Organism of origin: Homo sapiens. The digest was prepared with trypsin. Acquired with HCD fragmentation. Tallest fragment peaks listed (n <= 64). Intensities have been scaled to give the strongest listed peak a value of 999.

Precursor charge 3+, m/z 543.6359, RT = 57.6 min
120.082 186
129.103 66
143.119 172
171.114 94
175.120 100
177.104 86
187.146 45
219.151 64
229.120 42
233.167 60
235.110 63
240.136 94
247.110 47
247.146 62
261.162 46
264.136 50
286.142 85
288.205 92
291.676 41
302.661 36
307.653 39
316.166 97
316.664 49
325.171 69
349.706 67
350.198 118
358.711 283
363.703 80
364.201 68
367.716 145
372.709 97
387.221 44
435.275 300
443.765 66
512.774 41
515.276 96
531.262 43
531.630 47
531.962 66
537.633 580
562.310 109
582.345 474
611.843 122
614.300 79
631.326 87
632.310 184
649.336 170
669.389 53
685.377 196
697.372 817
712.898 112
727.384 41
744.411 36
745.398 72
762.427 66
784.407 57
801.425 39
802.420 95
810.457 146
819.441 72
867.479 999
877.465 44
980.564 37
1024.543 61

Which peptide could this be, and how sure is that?
QYKQTIGLDFFLR (confident, 99%)

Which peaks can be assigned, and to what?
175.120 [y1], 288.205 [y2], 435.275 [y3], 582.345 [y4], 291.676 [y4++], 697.372 [y5], 810.457 [y6], 867.479 [y7], 980.564 [y8], 669.389 [y11++], 649.336 [b5], 325.171 [b5++], 762.427 [b6], 819.441 [b7], 531.262 [b4-NH3], 631.326 [b5-H2O], 632.310 [b5-NH3], 316.166 [b5-H2O++], 744.411 [b6-H2O], 745.398 [b6-NH3], 372.709 [b6-H2O++], 801.425 [b7-H2O], 802.420 [b7-NH3], 515.276 [b9-H2O++], 264.136 [a2], 537.633 [parent-H2O+++], 143.119 [int IG-CO], 171.114 [int IG], 229.120 [int LD], 233.167 [int FL-CO], 261.162 [int FL], 286.142 [int GLD], 120.082 [imm(F)]